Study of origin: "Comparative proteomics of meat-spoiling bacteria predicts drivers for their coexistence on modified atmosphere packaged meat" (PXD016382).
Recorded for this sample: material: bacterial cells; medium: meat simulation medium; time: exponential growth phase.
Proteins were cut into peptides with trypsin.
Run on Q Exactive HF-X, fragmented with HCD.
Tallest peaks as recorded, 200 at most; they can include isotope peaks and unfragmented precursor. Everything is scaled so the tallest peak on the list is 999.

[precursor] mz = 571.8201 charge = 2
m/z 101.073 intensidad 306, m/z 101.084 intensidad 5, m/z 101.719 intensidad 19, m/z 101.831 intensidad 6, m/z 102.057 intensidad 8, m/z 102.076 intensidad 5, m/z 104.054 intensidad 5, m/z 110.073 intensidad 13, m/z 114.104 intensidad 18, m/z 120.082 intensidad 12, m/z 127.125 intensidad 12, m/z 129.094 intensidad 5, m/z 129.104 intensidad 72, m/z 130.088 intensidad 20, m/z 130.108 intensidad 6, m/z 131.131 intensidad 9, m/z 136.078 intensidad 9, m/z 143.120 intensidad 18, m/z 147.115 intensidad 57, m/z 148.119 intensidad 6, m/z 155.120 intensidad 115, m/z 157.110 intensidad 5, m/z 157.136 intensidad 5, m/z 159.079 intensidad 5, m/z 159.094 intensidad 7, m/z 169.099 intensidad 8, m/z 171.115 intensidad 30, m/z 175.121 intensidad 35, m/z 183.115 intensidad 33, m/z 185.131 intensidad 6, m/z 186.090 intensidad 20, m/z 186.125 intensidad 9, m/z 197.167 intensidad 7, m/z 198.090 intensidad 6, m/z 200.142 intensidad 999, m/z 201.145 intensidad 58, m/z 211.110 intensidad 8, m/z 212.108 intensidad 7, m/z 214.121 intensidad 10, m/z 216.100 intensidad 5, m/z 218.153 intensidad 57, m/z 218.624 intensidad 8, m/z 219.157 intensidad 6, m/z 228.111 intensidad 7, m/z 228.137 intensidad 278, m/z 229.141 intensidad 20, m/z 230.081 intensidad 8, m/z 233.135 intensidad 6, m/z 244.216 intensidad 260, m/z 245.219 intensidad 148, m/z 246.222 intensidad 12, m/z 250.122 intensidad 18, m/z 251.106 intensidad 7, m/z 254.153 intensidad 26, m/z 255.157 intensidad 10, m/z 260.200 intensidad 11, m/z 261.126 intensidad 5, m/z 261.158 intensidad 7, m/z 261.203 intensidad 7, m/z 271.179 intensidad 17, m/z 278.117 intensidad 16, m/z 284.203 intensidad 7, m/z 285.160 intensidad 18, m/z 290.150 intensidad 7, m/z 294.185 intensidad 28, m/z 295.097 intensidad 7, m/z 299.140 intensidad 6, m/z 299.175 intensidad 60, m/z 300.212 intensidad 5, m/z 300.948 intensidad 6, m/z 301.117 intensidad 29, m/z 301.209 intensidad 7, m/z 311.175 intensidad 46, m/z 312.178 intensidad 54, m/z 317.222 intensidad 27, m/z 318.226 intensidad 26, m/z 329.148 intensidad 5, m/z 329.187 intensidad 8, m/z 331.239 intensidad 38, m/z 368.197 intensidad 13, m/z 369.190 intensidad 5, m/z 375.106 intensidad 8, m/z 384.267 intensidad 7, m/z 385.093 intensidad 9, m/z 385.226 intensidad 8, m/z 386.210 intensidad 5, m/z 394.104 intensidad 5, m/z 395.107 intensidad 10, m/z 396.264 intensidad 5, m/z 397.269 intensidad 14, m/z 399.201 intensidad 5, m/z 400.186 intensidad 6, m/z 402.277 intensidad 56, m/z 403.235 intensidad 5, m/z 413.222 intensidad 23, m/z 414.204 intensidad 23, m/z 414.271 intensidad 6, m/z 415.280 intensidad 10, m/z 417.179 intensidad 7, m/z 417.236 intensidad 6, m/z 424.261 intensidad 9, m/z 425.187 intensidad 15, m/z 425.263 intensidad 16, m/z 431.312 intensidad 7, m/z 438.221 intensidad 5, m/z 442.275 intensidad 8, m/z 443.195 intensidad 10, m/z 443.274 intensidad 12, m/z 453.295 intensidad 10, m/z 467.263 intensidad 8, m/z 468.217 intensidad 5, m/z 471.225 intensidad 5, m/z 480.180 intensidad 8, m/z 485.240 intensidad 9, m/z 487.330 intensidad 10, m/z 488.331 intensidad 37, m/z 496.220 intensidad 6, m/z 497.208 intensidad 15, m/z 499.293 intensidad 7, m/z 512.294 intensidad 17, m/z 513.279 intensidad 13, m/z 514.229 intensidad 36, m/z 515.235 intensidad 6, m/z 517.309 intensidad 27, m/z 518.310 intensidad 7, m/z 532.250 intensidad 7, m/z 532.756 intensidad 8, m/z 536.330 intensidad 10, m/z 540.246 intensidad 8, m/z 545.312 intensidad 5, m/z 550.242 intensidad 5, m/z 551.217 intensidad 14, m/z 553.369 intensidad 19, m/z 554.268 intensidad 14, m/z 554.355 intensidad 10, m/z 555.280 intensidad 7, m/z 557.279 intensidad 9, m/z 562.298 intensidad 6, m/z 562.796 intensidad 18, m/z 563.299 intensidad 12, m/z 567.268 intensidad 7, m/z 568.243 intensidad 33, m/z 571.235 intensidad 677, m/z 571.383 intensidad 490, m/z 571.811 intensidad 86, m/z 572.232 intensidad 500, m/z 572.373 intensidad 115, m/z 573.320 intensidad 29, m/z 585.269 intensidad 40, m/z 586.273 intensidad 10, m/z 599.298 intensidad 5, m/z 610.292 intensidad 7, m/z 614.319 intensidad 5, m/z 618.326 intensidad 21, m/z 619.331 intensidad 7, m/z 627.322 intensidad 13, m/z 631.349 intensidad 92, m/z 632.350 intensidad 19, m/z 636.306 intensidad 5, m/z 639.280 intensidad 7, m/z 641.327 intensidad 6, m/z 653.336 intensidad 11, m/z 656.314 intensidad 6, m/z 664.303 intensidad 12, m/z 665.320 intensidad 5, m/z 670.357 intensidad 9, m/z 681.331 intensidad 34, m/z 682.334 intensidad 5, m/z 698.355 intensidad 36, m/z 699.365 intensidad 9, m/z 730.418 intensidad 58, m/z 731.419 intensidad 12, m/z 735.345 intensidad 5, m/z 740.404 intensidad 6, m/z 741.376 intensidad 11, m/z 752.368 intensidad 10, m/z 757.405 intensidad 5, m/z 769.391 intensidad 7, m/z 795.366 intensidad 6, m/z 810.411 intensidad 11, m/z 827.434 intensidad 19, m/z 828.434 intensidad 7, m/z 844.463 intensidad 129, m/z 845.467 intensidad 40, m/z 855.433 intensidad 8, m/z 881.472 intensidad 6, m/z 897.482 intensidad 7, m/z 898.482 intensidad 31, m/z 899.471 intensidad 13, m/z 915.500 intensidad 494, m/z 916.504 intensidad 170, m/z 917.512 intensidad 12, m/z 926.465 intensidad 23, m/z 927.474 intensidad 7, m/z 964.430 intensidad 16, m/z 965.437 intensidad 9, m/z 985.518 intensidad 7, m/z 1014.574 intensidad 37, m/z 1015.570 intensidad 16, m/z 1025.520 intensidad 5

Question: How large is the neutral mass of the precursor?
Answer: 1141.626 Da. Working: subtract the proton mass 1.00728 from the m/z, then multiply by 2.

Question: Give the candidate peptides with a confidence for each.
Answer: (cam)-AVANVNDAIAK
Certainty: 85%
Other contenders: none

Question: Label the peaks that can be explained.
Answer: 147.12 y1 | 218.15 y2 | 331.24 y3 | 402.28 y4 | 517.31 y5 | 631.35 y6 | 730.42 y7 | 844.46 y8 | 915.50 y9 | 1014.57 y10 | 228.14 b2 | 299.18 b3 | 413.22 b4 | 512.29 b5 | 129.10 y1-H2O | 130.09 y1-NH3 | 384.27 y4-H2O | 499.29 y5-H2O | 614.32 y6-NH3 | 827.43 y8-NH3 | 897.48 y9-H2O | 898.48 y9-NH3 | 795.37 b8-NH3 | 101.07 a1 | 200.14 a2 | 271.18 a3 | 385.23 a4 | 143.12 internal VA-CO | 157.14 internal AI-CO | 171.12 internal VA | 185.13 internal AI | 186.09 internal AN | 186.13 internal NV-CO | 214.12 internal NV | 230.08 internal ND | 285.16 internal VAN | 301.12 internal NDA | 329.15 internal VND | 399.20 internal ANVN | 400.19 internal VNDA | 414.20 internal NDAI | 443.20 internal NVND | 130.11 y1-H2O iso1 | 148.12 y1 iso1 | 201.15 a2 iso1 | 219.16 y2 iso1 | 229.14 b2 iso1 | 518.31 y5 iso1 | 632.35 y6 iso1 | 731.42 y7 iso1 | 828.43 y8-NH3 iso1 | 845.47 y8 iso1 | 916.50 y9 iso1 | 917.51 y9 iso2 | 1015.57 y10 iso1

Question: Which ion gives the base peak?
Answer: m/z 200.142 corresponds to a2, i.e. the first 2 residues (AV), charge 1+, minus CO.

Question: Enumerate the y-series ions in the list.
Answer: y1, y2, y3, y4, y5, y6, y7, y8, y9 and y10.

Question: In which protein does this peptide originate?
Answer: Enolase (eno, A0AB35G0D6, Leuconostoc gelidum), residues 67 to 77 (not unique: other genes encoding it, 1).

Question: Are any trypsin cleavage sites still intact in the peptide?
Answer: None present.